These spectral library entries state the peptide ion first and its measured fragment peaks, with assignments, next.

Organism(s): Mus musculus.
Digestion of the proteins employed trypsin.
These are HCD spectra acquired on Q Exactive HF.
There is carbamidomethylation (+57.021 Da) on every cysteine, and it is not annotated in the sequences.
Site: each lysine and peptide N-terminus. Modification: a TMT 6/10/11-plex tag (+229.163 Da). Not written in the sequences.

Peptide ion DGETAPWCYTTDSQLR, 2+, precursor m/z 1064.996
(118.330 49), (118.385 95), (118.441 61),
(138.055 132), (158.093 31) <y1-NH3>, (168.066 51),
(175.119 183) <y1>, (186.077 28), (204.087 60),
(230.171 154) <intact tag>, (271.177 39) <y2-NH3>, (272.171 37),
(273.212 38), (288.203 31) <y2>, (290.087 42),
(345.198 248) <b1>, (376.276 62), (402.219 62) <b2>,
(444.171 29) <int. PWC>, (503.296 999) <y4>, (531.262 306) <b3>,
(588.280 42), (600.310 32) <y5-H2O>, (604.315 80) <a4>,
(614.299 48) <b4-H2O>, (618.322 101) <y5>, (631.324 28),
(632.309 367) <b4>, (659.319 49), (675.352 193) <a5>,
(685.336 98) <b5-H2O>, (702.343 27) <y6-NH3>, (703.347 635) <b5>,
(719.369 45) <y6>, (800.400 40) <b6>, (820.417 67) <y7>,
(958.486 46) <a7>, (983.479 67) <y8>, (986.478 89) <b7>,
(1002.512 49), (1042.981 73), (1043.484 113),
(1055.497 28), (1055.990 90) <parent-H2O 2+>, (1056.492 167) <parent-H2O 2+ iso1>,
(1143.512 75) <y9>, (1146.510 76) <b8>, (1309.573 42) <b9>,
(1310.575 42) <b9 iso1>, (1329.592 37) <y10>, (1409.626 30) <y11-NH3>,
(1410.621 44) <b10>, (1426.644 328) <y11>, (1427.647 367) <y11 iso1>,
(1497.682 69) <y12>, (1498.684 85) <y12 iso1>, (1598.728 66) <y13>,
(1599.732 91) <y13 iso1>, (1626.697 152) <b12>, (1627.700 166) <b12 iso1>,
(1784.793 59) <y15>, (1785.797 91) <y15 iso1>, (1954.855 28) <b15>,
(1971.861 95)
Assignment confidence: firm

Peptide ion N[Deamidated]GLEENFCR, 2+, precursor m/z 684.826
(110.072 29), (112.087 32) <imm R-NH3>, (113.825 35),
(115.087 15), (120.081 112) <imm F>, (133.043 45) <imm C(cam)>,
(158.093 32) <y1-NH3>, (171.209 15), (175.119 163) <y1>,
(176.160 25), (188.160 23), (202.108 35),
(203.060 16), (230.170 201) <intact tag>, (244.093 15) <int. EN>,
(248.181 235), (273.213 134), (303.270 21),
(304.162 21), (308.106 19) <int. FC>, (318.123 88) <y2-NH3>,
(335.150 23) <y2>, (344.195 21), (345.197 999) <b1>,
(360.245 16), (376.276 31), (402.218 31) <b2>,
(452.203 16), (465.192 30) <y3-NH3>, (482.218 26) <y3>,
(485.287 28), (487.309 25) <a3>, (515.302 68) <b3>,
(579.235 47) <y4-NH3>, (588.355 18), (596.261 143) <y4>,
(616.349 25) <a4>, (639.316 20), (644.345 150) <b4>,
(675.820 29) <parent-H2O 2+>, (676.316 32) <parent-NH3 2+>, (725.302 114) <y5>,
(745.393 27) <a5>, (773.389 159) <b5>, (854.344 40) <y6>,
(859.436 21) <a6>, (869.424 16) <b6-H2O>, (887.431 189) <b6>,
(918.490 19), (1006.516 37), (1007.425 28) <y8-NH3>,
(1024.452 924) <y8>, (1034.499 103) <b7>, (1050.431 25),
(1093.474 71), (1121.468 35), (1122.454 46),
(1139.479 103), (1166.534 24), (1193.502 37),
(1194.508 55), (1210.517 126), (1211.517 257),
(1213.526 198)
Assignment confidence: firm